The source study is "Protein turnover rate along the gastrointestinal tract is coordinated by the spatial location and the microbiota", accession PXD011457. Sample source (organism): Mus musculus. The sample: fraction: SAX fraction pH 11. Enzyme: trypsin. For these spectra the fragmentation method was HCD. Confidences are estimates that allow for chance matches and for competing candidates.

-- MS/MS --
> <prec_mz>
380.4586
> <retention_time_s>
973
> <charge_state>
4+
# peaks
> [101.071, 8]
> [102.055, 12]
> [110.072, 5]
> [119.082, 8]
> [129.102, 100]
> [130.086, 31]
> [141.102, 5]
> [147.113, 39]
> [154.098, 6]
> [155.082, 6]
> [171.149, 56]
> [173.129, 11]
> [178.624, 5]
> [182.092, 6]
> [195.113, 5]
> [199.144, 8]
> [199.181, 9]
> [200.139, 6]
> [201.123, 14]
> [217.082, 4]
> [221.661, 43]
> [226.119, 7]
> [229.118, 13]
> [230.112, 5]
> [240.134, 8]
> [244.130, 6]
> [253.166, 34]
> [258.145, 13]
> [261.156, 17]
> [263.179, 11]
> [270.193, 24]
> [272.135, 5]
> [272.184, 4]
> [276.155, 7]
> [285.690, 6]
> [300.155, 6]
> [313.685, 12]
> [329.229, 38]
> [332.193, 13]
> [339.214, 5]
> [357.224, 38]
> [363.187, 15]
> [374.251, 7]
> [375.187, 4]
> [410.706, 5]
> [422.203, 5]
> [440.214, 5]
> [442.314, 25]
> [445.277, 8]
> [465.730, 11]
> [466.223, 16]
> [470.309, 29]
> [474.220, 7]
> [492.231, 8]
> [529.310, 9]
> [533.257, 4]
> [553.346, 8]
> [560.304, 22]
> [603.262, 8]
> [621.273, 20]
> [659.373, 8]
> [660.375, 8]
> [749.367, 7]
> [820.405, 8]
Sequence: LRSLTQAKEESEK
Estimated probability: 99%
PTMs: none; Elemental formula: C63H111N19O24; Monoisotopic mass: 1517.8049 Da; Precursor mass error: +0.2 ppm; Measured neutral mass: 1517.805 Da; Residues whose order the peaks leave open: L1-R2, T5-Q6
Ion assignments: y1-H2O+ = 129.102; y1+ = 147.113; b3+ = 357.224; a3+ = 329.229; b2-NH3+ = 253.166; y1-NH3+ = 130.086; b4+ = 470.309; a4+ = 442.314; b2+ = 270.193; y5+ = 621.273; y8-NH3++ = 466.223; y3+ = 363.187; int. SL = 201.123; y2-H2O+ = 258.145; imm E = 102.055; int. SL-CO = 173.129; y8-H2O++ = 465.730; y5-H2O+ = 603.262; y4+ = 492.231; b5-H2O+ = 553.346; imm Q = 101.071; y7+ = 820.405; y6+ = 749.367; y2+ = 276.155; y4-H2O+ = 474.220; int. AK = 200.139; b3-H2O+ = 339.214; y7++ = 410.706; int. TQ = 230.112; int. ES = 217.082; y6++ = 375.187